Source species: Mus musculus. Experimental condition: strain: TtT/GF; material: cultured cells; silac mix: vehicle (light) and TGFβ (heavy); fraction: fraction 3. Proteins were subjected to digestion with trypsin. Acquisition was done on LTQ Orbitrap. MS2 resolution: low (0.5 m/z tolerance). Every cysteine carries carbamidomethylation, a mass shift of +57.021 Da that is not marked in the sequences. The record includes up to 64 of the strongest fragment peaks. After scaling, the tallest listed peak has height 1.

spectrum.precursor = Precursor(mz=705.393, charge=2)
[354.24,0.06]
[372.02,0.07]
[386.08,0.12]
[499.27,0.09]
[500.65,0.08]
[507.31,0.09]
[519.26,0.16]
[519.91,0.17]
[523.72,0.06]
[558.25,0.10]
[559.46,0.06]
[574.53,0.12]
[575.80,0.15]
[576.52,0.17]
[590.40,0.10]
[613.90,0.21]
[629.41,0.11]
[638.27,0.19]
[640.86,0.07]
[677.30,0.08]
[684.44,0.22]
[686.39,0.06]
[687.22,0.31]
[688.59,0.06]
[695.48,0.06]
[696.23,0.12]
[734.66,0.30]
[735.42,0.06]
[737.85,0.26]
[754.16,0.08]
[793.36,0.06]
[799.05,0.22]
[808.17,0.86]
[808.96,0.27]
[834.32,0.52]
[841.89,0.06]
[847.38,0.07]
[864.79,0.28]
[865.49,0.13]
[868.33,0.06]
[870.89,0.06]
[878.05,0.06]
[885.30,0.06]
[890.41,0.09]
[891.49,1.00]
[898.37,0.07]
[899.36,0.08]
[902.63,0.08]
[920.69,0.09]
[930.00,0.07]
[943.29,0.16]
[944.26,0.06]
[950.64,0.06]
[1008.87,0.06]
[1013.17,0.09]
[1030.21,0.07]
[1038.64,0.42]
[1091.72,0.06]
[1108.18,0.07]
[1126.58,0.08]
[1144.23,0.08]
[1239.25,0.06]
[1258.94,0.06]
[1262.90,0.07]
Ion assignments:
507.31	y4
638.27	y5
834.32	y7
891.49	y8
1038.64	y9
519.91	y9++
640.86	y11++
372.02	b3
519.26	b4
354.24	b3-H2O
558.25	b5-H2O
885.30	b8-H2O
1126.58	b10-H2O
576.52	y10++ or b5
696.23	precursor-H2O++
Potential peptides:
- EEIFGPVMQILK(+6) (prob. 99%)
Elemental formula: C59[13C]6H106N14O18S
Matched intensity: 35%
Bonds covered: 6 of 11
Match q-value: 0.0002
Protein match: Aldehyde dehydrogenase, mitochondrial (Aldh2, P47738)
Protein positions: 417-428
Precursor neutral mass: 1408.771 Da
Order not fixed by the main ion series: E2-I3, P6-V7, Q9-K12